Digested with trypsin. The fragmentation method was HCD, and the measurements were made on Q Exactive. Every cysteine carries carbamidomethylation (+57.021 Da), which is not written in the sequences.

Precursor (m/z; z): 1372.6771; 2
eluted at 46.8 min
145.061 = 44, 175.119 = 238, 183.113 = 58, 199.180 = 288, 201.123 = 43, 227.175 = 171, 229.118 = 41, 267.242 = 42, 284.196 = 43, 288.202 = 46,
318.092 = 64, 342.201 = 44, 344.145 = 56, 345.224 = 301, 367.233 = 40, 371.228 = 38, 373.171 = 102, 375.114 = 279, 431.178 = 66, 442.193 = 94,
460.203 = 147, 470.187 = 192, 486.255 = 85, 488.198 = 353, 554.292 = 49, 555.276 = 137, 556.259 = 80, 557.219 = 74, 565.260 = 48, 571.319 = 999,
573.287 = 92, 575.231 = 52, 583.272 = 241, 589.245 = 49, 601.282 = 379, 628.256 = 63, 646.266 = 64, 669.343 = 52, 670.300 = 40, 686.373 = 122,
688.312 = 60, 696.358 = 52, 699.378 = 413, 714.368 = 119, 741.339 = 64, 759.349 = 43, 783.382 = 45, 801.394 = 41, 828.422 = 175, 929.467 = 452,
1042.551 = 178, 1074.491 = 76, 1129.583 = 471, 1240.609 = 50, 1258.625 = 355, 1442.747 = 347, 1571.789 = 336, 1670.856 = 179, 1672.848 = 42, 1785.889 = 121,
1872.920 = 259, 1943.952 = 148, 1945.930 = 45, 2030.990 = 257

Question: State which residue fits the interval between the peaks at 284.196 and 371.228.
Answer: A gap of 87.032 fits serine (S), residue mass 87.032.

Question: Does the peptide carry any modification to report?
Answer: Modifications to report: none.

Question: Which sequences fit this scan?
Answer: LIGSDDISASDVEALESLTEQPEGLR (0.99)

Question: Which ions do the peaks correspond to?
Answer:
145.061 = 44 internal GS, 175.119 = 238 y(1)+, 183.113 = 58 internal IS-H2O, 199.180 = 288 a(2)+, 201.123 = 43 internal IS, 227.175 = 171 b(2)+, 229.118 = 41 internal DI, 267.242 = 42 unassigned, 284.196 = 43 b(3)+, 288.202 = 46 y(2)+,
318.092 = 64 internal SDD, 342.201 = 44 unassigned, 344.145 = 56 internal DDI, 345.224 = 301 y(3)+, 367.233 = 40 unassigned, 371.228 = 38 b(4)+, 373.171 = 102 internal IGSD, 375.114 = 279 internal GSDD, 431.178 = 66 internal SDDI, 442.193 = 94 unassigned,
460.203 = 147 unassigned, 470.187 = 192 unassigned, 486.255 = 85 b(5)+, 488.198 = 353 unassigned, 554.292 = 49 y(5)-NH3+, 555.276 = 137 unassigned, 556.259 = 80 unassigned, 557.219 = 74 unassigned, 565.260 = 48 unassigned, 571.319 = 999 y(5)+,
573.287 = 92 a(6)+, 575.231 = 52 unassigned, 583.272 = 241 b(6)-H2O+, 589.245 = 49 unassigned, 601.282 = 379 b(6)+, 628.256 = 63 unassigned, 646.266 = 64 unassigned, 669.343 = 52 unassigned, 670.300 = 40 unassigned, 686.373 = 122 a(7)+,
688.312 = 60 unassigned, 696.358 = 52 b(7)-H2O+, 699.378 = 413 y(6)+, 714.368 = 119 b(7)+, 741.339 = 64 unassigned, 759.349 = 43 unassigned, 783.382 = 45 b(8)-H2O+, 801.394 = 41 b(8)+, 828.422 = 175 y(7)+, 929.467 = 452 y(8)+,
1042.551 = 178 y(9)+, 1074.491 = 76 b(11)+, 1129.583 = 471 y(10)+, 1240.609 = 50 y(11)-H2O+, 1258.625 = 355 y(11)+, 1442.747 = 347 y(13)+, 1571.789 = 336 y(14)+, 1670.856 = 179 y(15)+, 1672.848 = 42 unassigned, 1785.889 = 121 y(16)+,
1872.920 = 259 y(17)+, 1943.952 = 148 y(18)+, 1945.930 = 45 unassigned, 2030.990 = 257 y(19)+